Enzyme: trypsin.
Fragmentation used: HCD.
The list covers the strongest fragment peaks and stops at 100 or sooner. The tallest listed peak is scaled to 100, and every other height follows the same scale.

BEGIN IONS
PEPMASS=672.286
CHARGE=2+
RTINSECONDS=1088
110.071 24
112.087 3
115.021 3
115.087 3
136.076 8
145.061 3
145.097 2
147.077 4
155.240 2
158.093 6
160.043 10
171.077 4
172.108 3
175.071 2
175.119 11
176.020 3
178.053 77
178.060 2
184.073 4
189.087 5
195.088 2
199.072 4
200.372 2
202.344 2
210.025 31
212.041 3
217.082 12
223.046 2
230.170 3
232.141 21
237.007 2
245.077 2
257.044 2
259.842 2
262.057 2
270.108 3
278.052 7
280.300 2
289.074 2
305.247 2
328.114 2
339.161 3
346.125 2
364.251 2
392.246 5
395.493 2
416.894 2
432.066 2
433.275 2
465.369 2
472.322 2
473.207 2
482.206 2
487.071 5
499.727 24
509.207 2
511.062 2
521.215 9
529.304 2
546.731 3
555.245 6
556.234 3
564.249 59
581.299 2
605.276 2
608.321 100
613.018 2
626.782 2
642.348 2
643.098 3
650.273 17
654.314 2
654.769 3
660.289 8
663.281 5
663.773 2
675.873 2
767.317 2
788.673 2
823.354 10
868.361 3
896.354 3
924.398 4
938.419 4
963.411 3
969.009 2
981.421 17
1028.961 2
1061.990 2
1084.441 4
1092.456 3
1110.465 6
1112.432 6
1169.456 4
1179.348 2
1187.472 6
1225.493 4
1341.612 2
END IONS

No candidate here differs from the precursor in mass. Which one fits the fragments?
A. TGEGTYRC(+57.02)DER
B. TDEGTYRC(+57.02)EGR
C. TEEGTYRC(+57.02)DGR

B, TDEGTYRC(+57.02)EGR. In terms of matched b and y ions, the counts are 2 for A, 11 for B and 4 for C.

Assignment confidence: confident, 99%
Fragment assignments:
112.087: imm(R-NH3)
136.076: imm(Y)
158.093: y1-NH3
175.119: y1
189.087: a2
199.072: b2-H2O
217.082: b2
232.141: y2
328.114: b3-H2O
339.161: y5++
346.125: b3
499.727: y8++
521.215: y4
555.245: y9-H2O++
564.249: y9++
660.289: y5-NH3
663.281: p-H2O++
663.773: p-NH3++
823.354: b7
924.398: y7-NH3
981.421: y8-NH3
1084.441: a9
1110.465: y9-NH3
1112.432: b9
1169.456: b10
1225.493: y10-NH3